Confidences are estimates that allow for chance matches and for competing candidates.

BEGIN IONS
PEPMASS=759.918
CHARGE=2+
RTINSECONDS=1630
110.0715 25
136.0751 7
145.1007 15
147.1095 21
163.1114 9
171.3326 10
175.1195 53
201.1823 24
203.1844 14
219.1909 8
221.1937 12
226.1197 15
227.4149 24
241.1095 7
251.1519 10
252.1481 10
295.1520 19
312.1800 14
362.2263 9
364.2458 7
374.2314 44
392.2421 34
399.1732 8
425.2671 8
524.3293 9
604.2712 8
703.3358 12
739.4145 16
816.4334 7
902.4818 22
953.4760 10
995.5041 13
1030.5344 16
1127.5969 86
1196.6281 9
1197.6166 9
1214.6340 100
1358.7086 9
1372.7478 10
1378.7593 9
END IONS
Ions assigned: 110.0715 is immonium H; 136.0751 is immonium Y; 175.1195 is y1; 226.1197 is internal PQ; 251.1519 is internal IH; 295.1520 is y2-NH3; 312.1800 is y2; 364.2458 is a1; 392.2421 is b1; 425.2671 is y3; 524.3293 is y4; 604.2712 is internal PQYSQ; 703.3358 is internal PQYSQV; 739.4145 is y6; 902.4818 is y7; 995.5041 is b6; 1030.5344 is y8; 1127.5969 is y9
Candidate sequences:
- [iTRAQ8plex]-SPQYSQVIHR (confidence 0.99)
Modified residues: an iTRAQ 8-plex tag on the N-terminus
Elemental formula: C60[13C]7H107N20[15N]O19
Monoisotopic mass: 1517.8257 Da
Observed mass: 1517.821 Da

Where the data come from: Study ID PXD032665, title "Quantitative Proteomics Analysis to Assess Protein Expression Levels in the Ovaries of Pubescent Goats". The biological source of the sample is Capra hircus. Recorded for this sample: strain: Anhui white goat; material: ovary; itraq mix: prepubertal and pubertal ovaries. Digestion was done with trypsin. Measured on Q Exactive HF.